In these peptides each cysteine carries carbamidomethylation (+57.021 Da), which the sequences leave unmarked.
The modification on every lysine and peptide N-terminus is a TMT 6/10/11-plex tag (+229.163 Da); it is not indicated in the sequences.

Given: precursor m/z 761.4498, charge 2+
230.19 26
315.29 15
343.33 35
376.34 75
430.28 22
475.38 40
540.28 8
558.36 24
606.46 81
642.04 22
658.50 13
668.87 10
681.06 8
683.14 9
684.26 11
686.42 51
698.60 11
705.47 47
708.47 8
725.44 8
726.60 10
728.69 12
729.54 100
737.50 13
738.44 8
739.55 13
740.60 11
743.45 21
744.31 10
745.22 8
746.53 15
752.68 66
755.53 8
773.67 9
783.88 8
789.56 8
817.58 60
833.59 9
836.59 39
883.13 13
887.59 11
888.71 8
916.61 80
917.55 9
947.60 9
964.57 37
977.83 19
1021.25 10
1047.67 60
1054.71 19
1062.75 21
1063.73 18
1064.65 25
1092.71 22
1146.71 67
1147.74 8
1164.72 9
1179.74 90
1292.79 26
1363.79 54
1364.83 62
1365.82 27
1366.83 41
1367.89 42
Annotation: y1 at 376.34 | y2 at 475.38 | y3 at 606.46 | y4 at 705.47 | y5 at 836.59 | y6 at 964.57 | y7 at 1092.71 | y8 at 1179.74 | b1 at 343.33 | b2 at 430.28 | b3 at 558.36 | b4 at 686.42 | b5 at 817.58 | b6 at 916.61 | b7 at 1047.67 | b8 at 1146.71 | y6-NH3 at 947.60 | b3-H2O at 540.28 | a1 at 315.29 | a4 at 658.50 | a5 at 789.56 | parent-H2O++ at 752.68 | b6 isotope at 917.55 | b8 isotope at 1147.74
Top candidate: LSQQMVMVK
ID confidence: secure
Other candidates: n/a
Monoisotopic mass: 1520.8824 Da
Error: +1.7 ppm
From protein: Non-receptor tyrosine-protein kinase TYK2 (TYK2, P29597)
Position in protein: 250-258
Protein's organism: Homo sapiens
Observed mass: 1520.885 Da

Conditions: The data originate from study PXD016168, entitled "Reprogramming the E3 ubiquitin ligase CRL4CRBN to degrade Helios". Organism of origin: Homo sapiens. The sample: run type: fraction series; strain: Jurkat; material: cells; health: T-cell acute lymphoblastic leukemia cell line; time: 4 hours; tmt channels: vehicle (DMSO) x3, ALV1 1 µM, ALV2 1 µM; fraction: 15. Enzyme used for proteolysis: trypsin. Recorded with CID fragmentation (instrument: Orbitrap Fusion Lumos). Expect fragment mass errors of up to 0.5 m/z.